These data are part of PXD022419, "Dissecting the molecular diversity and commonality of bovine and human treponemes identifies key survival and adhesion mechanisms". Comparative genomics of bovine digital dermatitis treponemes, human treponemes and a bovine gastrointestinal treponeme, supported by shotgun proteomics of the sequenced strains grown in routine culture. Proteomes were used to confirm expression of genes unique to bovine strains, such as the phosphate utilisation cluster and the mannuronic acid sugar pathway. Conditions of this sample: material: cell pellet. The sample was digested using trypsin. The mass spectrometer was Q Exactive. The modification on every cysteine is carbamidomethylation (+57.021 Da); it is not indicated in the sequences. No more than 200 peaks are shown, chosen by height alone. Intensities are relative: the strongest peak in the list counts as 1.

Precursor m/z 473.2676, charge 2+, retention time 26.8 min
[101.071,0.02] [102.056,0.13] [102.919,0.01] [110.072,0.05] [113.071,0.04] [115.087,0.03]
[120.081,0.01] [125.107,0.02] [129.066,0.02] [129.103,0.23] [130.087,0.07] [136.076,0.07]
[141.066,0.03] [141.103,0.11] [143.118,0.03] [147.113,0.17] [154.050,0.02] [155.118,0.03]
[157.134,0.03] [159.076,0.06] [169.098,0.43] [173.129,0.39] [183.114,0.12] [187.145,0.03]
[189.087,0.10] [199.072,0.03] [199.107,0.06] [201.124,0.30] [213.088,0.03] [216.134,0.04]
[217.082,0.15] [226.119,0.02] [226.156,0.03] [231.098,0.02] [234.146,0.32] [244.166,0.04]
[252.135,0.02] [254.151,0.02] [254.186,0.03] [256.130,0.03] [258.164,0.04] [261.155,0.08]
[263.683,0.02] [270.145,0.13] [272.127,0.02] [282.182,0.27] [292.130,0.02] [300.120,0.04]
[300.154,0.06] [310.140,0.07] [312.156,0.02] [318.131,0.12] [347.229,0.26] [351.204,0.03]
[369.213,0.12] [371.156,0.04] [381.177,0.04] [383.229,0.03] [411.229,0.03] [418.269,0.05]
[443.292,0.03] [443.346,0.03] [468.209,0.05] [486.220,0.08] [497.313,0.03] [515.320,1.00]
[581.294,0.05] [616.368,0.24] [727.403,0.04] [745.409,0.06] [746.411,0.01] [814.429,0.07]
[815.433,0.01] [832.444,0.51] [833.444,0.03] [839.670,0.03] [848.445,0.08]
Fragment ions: 147.113 is y(1) | 234.146 is y(2) | 347.229 is y(3) | 418.269 is y(4) | 515.320 is y(5) | 258.164 is y(5)^2+ | 616.368 is y(6) | 745.409 is y(7) | 832.444 is y(8) | 201.124 is b(2) | 129.103 is y(1)-H2O | 130.087 is y(1)-NH3 | 216.134 is y(2)-H2O | 497.313 is y(5)-H2O | 727.403 is y(7)-H2O | 814.429 is y(8)-H2O | 183.114 is b(2)-H2O | 312.156 is b(3)-H2O | 581.294 is b(6)-H2O | 173.129 is a(2) | 141.103 is PA-CO internal | 169.098 is PA internal | 189.087 is SE-CO internal | 199.072 is SE-H2O internal | 199.107 is TP internal | 213.088 is ET-H2O internal | 217.082 is SE internal | 231.098 is ET internal | 252.135 is TPA-H2O internal | 270.145 is TPA internal | 282.182 is PAL internal | 300.120 is SET-H2O internal | 318.131 is SET internal | 369.213 is PALS internal | 383.229 is TPAL internal | 102.056 is imm E | 746.411 is y(7) isotope | 815.433 is y(8)-H2O isotope | 833.444 is y(8) isotope
Top candidate: ISETPALSK 0.99
Error: +2.9 ppm; Bond coverage: 8 of 8; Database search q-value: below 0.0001; Neutral mass: 944.521 Da; Residues whose order the peaks leave open: none